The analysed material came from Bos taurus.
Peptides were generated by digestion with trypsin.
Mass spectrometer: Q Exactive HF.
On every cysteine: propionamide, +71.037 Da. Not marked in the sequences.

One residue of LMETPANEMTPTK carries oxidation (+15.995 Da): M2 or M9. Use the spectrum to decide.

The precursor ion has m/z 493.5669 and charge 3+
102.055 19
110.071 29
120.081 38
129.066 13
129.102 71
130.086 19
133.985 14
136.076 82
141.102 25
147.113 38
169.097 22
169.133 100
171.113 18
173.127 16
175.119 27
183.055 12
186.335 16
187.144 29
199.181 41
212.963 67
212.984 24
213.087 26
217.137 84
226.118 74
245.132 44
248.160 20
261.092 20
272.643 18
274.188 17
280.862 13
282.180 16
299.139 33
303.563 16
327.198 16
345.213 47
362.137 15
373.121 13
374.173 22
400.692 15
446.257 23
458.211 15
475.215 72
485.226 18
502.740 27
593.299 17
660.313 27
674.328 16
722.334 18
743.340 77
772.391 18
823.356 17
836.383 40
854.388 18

Site assignment: M9 (LMETPANEM(+15.99)TPTK). The site that agrees with b2+ at 245.132, b4+ at 475.215 and y7+ at 836.383 is M9 and not M2.

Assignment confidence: near certain
Fragment annotation: E immonium 102.055, y1-H2O+ 129.102, y1-NH3+ 130.086, y1+ 147.113, a2+ 217.137, b2+ 245.132, y2+ 248.160, y3-H2O+ 327.198, y3+ 345.213, int MET 362.137, b3+ 374.173, y4+ 446.257, b4+ 475.215, y9++ 502.740, y5+ 593.299, y6+ 722.334, y7+ 836.383